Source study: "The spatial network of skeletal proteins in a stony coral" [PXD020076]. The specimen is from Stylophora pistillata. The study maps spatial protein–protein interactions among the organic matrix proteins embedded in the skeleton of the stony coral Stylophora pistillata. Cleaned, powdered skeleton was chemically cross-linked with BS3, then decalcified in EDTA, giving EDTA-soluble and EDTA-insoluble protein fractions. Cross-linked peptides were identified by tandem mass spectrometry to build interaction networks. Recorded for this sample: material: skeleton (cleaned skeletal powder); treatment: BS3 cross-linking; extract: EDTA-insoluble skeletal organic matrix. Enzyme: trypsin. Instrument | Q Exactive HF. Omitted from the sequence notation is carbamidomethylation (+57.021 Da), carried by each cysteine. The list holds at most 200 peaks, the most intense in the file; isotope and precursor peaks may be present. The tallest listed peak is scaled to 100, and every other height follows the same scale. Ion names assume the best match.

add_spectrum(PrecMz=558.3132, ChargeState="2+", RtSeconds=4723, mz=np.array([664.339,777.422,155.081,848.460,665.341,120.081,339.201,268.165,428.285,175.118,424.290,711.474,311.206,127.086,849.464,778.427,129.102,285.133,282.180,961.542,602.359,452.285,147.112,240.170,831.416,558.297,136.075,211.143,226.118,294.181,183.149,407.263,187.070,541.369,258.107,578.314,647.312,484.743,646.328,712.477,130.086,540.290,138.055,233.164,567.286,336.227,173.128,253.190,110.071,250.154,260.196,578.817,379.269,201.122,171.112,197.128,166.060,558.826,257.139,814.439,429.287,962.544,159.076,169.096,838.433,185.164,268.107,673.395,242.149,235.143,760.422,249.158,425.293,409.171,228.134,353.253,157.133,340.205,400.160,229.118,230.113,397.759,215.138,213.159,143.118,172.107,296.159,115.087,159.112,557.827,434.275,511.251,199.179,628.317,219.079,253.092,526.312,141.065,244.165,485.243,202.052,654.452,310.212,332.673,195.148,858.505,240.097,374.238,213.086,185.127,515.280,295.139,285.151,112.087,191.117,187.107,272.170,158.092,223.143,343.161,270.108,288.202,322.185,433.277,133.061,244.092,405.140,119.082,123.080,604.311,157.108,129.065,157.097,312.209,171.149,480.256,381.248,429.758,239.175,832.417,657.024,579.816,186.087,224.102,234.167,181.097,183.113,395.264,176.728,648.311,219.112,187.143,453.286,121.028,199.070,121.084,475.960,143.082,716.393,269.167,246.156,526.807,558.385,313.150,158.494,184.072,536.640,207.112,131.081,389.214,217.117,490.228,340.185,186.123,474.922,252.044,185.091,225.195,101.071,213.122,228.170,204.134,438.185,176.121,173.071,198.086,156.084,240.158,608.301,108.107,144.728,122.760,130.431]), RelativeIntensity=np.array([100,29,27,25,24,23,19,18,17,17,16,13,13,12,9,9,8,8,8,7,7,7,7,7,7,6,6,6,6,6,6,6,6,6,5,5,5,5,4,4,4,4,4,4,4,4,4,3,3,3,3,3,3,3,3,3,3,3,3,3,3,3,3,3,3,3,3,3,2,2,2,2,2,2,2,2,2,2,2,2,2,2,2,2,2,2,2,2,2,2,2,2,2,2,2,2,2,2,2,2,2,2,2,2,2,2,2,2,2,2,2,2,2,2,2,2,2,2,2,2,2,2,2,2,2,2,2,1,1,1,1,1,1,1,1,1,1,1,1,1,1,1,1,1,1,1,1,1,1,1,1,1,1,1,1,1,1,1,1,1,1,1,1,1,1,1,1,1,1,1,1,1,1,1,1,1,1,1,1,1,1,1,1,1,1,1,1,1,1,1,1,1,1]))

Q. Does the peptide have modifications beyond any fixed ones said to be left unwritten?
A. No, there is none to report.

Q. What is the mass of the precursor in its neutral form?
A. The m/z less the proton mass (1.00728), all multiplied by 2, is 1114.612 Da.

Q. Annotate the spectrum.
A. {"175.118": "y1", "322.185": "y2", "480.256": "y4", "567.286": "y5", "664.339": "y6", "332.673": "y6(2+)", "777.422": "y7", "389.214": "y7(2+)", "848.460": "y8", "961.542": "y9", "155.081": "b2", "268.165": "b3", "339.201": "b4", "452.285": "b5", "157.108": "y1-18", "158.092": "y1-17", "646.328": "y6-18", "647.312": "y6-17", "250.154": "b3-18", "434.275": "b5-18", "127.086": "a2", "240.170": "a3", "311.206": "a4", "424.290": "a5", "131.081": "int GT-28", "141.065": "int GT-18", "157.097": "int PS-28", "157.133": "int LA-28", "159.076": "int GT", "183.149": "int PL-28", "185.091": "int PS", "185.127": "int LA", "211.143": "int PL", "282.180": "int PLA", "343.161": "int PSGT", "395.264": "int PLAL", "490.228": "int PSGTF", "112.087": "R-17 immonium", "120.081": "F immonium", "121.084": "F immonium M+1", "156.084": "b2 M+1", "176.121": "y1 M+1", "269.167": "b3 M+1", "312.209": "a4 M+1", "340.205": "b4 M+1", "425.293": "a5 M+1", "453.286": "b5 M+1", "648.311": "y6-17 M+1", "665.341": "y6 M+1", "778.427": "y7 M+1", "849.464": "y8 M+1", "962.544": "y9 M+1"}

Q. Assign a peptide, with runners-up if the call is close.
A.
#1 GPLALPSGTFR (0.99)

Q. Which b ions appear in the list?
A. b2, b3, b4 and b5.

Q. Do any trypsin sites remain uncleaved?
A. Missed cleavages: none.

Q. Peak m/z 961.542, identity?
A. Ion y9 is the peak at m/z 961.542: the last 9 residues (LALPSGTFR), charge 1+.

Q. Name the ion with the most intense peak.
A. The peak at m/z 664.339 is y6: the last 6 residues (PSGTFR), charge 1+.